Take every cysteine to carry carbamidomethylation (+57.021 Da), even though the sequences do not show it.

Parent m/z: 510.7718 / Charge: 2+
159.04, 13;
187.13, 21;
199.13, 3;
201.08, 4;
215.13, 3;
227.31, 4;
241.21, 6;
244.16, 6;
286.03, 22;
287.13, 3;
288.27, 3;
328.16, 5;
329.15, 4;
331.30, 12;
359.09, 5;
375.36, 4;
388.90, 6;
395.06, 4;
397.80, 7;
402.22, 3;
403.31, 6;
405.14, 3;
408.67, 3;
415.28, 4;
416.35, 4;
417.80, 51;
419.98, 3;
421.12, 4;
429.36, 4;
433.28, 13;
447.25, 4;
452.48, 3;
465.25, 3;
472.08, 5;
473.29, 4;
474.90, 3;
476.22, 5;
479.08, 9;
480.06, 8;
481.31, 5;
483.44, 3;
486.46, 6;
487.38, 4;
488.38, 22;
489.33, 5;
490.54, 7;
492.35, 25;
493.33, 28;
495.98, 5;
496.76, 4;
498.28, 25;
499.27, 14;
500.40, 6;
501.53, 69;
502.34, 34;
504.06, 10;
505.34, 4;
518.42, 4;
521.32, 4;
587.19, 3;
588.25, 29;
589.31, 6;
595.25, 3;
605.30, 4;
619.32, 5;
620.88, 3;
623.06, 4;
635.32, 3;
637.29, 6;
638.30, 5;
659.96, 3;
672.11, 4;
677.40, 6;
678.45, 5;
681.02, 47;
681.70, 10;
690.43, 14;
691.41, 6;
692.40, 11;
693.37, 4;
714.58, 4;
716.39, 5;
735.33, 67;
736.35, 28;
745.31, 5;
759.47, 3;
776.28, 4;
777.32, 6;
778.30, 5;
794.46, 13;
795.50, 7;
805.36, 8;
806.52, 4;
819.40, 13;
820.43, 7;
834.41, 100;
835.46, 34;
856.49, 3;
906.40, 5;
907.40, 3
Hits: {"SVVFADASPK": "99%"}
Molecular formula: C46H73N11O15 | Error: +0.3 ppm | Share of listed intensity explained: 49% | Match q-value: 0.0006 | Stretches of unproven order: S1-V2, P9-K10
Peak annotations: a2 159.04, b2 187.13, y2 244.16, b3 286.03, y3 331.30, y4 402.22, b4-H2O 415.28, y8++ 417.80, b4 433.28, p-H2O++ 501.53, b5 504.06, y6 588.25, y6 iso1 589.31, b6 619.32, b7 690.43, b7 iso1 691.41, y7 735.33, y7 iso1 736.35, b8 777.32, y8 834.41, y8 iso1 835.46, b9-H2O 856.49

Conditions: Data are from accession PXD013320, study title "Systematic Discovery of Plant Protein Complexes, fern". The sample was obtained from Ceratopteris richardii. Conditions of this sample: run type: fraction series; material: frond extract; extract: native extract, size exclusion chromatography. Cleavage enzyme: trypsin. These spectra were measured on Orbitrap Fusion. Expect fragment mass errors of up to 0.5 m/z.